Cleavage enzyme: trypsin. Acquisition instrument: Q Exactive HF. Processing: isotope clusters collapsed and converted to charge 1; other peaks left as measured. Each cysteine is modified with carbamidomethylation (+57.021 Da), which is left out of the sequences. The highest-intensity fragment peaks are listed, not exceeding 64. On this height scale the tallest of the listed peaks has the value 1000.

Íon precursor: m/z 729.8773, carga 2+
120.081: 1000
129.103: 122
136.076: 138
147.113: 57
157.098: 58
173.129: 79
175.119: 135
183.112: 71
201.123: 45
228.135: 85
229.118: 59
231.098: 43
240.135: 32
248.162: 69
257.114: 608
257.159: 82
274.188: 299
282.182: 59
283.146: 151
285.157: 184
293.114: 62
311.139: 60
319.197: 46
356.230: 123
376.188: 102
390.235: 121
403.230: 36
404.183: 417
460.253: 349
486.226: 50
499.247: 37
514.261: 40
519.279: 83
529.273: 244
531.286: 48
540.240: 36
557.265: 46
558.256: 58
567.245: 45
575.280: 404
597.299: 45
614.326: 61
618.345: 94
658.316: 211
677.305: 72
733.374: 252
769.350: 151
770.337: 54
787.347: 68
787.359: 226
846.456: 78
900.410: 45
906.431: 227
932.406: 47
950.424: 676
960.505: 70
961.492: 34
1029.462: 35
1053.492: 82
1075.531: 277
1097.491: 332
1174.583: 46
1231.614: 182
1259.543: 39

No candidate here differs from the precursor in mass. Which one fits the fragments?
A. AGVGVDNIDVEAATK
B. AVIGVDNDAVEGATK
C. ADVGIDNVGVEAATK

Final answer: A, AGVGVDNIDVEAATK. The b and y ions that match come to 15 for A, 3 for B and 6 for C.

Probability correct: 99%
Fragment annotation:
1075.53,y10
733.37,y7
285.16,b4
1231.61,y12
129.10,y1-H2O
390.24,y4
618.35,y6
228.14,b3
519.28,y5
257.16,a4
846.46,y8
960.51,y9
248.16,y2
147.11,y1
1174.58,y11
319.20,y3
499.25,b6